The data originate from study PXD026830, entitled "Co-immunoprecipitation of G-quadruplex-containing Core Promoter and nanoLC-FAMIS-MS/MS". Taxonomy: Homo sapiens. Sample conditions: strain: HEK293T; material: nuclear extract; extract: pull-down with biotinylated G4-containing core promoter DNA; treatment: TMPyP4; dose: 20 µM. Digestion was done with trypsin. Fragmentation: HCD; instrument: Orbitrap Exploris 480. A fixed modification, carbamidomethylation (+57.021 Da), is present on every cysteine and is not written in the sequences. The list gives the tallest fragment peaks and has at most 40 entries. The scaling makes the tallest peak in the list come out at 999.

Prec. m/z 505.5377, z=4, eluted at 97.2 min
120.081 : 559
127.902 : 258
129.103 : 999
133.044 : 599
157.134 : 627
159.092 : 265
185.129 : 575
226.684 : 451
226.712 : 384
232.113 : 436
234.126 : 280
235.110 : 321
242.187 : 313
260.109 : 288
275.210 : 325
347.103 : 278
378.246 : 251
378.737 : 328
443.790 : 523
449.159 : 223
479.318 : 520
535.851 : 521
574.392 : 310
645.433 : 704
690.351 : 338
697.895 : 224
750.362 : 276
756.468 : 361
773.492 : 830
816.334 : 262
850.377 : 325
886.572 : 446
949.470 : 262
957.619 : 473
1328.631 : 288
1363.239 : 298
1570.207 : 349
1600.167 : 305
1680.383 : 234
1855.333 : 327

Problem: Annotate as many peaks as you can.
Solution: 129.103 y1-18 | 773.492 y7 | 645.433 y6 | 157.134 internal-IA-28 | 133.044 C(cam) immonium | 185.129 internal-IA | 120.081 F immonium | 443.790 y8^2 | 535.851 y10^2 | 957.619 y9 | 886.572 y8 | 232.113 internal-CV-28 | 756.468 y7-17 | 690.351 b6 | 378.737 y7-17^2 | 850.377 b7 | 275.210 y2 | 242.187 b2 | 574.392 y5 | 260.109 internal-CV | 347.103 internal-GEC | 378.246 y7-18^2

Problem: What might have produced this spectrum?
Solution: LKDFGECVIALQASVIKK
Posterior probability: 99%
Not ruled out: none found